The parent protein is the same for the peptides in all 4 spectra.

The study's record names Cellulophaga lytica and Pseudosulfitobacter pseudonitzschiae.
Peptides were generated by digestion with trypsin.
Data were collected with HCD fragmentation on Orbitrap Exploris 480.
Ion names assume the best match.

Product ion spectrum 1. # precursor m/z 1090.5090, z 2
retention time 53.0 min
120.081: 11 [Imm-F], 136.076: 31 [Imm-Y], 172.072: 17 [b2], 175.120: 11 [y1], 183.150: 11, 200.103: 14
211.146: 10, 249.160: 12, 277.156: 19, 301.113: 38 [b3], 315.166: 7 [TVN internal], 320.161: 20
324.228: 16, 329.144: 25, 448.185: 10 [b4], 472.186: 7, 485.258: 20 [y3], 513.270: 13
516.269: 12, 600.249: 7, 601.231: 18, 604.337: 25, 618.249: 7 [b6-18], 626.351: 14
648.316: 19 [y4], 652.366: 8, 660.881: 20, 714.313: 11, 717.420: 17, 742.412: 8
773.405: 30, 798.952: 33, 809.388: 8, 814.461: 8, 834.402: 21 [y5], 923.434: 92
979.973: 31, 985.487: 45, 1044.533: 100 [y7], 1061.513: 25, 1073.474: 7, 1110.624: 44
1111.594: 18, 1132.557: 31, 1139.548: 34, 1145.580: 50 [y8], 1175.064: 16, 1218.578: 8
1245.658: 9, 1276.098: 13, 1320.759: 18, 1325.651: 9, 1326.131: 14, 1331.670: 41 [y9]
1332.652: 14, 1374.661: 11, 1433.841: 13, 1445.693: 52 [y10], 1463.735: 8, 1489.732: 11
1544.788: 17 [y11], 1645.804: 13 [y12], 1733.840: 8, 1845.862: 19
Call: NGEFSTVNWTPIWYFYR (90%)

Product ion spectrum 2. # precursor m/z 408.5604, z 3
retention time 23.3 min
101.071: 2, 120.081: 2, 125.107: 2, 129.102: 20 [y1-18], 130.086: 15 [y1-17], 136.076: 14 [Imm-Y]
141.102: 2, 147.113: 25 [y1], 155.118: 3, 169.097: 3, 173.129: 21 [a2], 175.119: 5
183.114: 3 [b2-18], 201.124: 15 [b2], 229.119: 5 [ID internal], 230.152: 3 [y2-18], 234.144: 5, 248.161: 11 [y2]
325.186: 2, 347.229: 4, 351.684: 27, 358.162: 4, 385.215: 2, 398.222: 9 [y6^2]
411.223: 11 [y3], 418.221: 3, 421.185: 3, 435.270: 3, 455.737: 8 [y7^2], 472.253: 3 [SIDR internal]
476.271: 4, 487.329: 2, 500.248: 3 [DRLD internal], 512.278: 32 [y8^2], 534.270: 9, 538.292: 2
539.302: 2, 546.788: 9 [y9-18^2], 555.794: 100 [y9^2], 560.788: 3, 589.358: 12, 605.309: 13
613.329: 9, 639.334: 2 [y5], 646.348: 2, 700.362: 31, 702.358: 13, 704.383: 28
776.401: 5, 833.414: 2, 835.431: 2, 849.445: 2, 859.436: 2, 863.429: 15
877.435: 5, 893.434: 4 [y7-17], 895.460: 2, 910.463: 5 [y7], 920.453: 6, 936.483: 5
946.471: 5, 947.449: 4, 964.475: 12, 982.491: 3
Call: LSIDRLDYTK (99%)

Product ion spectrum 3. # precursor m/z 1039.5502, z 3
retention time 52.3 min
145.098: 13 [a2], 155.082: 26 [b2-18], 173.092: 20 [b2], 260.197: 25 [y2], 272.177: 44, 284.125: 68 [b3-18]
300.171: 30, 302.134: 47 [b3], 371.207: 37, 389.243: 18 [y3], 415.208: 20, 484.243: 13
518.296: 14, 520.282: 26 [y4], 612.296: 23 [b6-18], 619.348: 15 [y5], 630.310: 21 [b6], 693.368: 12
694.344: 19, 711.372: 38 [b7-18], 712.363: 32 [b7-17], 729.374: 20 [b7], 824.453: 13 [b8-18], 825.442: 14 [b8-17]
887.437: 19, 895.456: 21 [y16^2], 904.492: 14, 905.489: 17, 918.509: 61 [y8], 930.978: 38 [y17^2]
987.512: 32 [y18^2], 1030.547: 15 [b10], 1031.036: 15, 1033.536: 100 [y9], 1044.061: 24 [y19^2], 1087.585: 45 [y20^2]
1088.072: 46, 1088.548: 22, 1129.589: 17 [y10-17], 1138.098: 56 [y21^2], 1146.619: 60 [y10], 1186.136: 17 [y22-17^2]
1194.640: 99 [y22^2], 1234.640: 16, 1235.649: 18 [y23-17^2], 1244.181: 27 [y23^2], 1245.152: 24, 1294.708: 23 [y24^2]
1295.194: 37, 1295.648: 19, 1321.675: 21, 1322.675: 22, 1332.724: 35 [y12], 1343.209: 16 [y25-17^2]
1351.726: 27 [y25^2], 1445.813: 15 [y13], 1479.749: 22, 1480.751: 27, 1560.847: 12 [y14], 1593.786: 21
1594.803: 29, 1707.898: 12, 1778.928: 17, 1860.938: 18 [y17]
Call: ATELNTVLTSLIANDDLSVLN[Deamidated]GNKVMEIK (98%)

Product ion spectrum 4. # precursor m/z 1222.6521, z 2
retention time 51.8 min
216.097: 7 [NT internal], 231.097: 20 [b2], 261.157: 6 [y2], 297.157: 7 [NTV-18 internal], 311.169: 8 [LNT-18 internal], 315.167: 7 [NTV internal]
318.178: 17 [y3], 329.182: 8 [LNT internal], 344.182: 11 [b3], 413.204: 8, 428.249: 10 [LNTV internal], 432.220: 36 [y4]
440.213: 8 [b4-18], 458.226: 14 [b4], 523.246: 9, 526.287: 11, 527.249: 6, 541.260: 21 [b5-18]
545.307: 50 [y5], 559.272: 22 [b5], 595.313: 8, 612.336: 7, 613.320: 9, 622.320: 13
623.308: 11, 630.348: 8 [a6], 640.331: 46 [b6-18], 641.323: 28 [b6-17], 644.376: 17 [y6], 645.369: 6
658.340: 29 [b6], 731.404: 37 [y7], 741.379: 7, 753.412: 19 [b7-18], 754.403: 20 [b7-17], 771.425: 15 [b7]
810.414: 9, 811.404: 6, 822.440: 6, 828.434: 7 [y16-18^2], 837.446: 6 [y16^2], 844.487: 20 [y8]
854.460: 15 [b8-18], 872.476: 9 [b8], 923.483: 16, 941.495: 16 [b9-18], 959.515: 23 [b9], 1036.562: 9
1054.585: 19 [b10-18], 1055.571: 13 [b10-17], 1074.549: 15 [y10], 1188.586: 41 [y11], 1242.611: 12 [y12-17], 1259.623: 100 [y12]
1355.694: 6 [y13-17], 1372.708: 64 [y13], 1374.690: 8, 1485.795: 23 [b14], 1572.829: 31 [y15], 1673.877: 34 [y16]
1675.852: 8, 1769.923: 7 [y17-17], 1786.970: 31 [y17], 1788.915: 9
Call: TELNTVLTSLIANDDLSVLNGNK (99%)

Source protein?
Alpha,alpha-trehalose-phosphate synthase (Celly_2540, F0RIL3, Cellulophaga lytica).

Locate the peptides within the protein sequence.
LSIDRLDYTK (279-288), NGEFSTVNWTPIWYFYR (342-358), ATELNTVLTSLIANDDLSVLNGNKVMEIK (634-662), TELNTVLTSLIANDDLSVLNGNK (635-657).

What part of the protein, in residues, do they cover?
Residues covered: 56; residues in the protein: 735; coverage: 8%.